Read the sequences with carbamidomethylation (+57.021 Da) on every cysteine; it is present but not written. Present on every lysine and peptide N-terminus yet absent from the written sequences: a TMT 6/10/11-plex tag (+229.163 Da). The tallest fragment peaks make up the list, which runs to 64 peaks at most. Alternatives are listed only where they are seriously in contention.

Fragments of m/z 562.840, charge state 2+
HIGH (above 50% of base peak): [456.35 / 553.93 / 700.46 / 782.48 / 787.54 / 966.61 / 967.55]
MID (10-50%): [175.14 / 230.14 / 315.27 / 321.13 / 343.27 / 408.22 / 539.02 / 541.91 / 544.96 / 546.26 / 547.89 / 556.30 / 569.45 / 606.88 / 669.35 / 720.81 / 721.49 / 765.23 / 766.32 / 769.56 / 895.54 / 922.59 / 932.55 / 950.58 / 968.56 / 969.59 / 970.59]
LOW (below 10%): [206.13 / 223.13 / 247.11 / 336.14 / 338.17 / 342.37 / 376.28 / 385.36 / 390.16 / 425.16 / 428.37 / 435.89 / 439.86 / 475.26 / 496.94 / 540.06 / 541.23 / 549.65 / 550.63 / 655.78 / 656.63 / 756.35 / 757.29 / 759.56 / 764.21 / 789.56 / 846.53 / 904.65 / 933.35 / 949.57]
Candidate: LLLMSYR 99%
Cleavages seen: 6 of 6
From protein: tRNA (32-2'-O)-methyltransferase regulator THADA (THADA, Q6YHU6)
Organism: Homo sapiens
Fragment assignments:
- y1, 175.14
- a1, 315.27
- y2-NH3, 321.13
- y2, 338.17
- b1, 343.27
- y3-NH3, 408.22
- y3, 425.16
- a2, 428.37
- b2, 456.35
- parent-H2O(2+), 553.93
- y4, 556.30
- b3, 569.45
- y5, 669.35
- b4, 700.46
- a5, 759.56
- y6, 782.48
- b5, 787.54
- a6, 922.59
- b6-H2O, 932.55
- b6-H2O 13C, 933.35
- b6, 950.58

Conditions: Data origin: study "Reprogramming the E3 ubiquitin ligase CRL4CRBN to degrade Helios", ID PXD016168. Material from Homo sapiens was analysed. Conditions of this sample: run type: fraction series; strain: Jurkat; material: cells; health: T-cell acute lymphoblastic leukemia cell line; time: 4 hours; tmt channels: vehicle (DMSO) x3, ALV1 1 µM, ALV2 1 µM; fraction: 10. For digestion, trypsin was used. Note that the data were acquired on Orbitrap Fusion Lumos with CID fragmentation. Fragment m/z values are accurate only to about 0.5.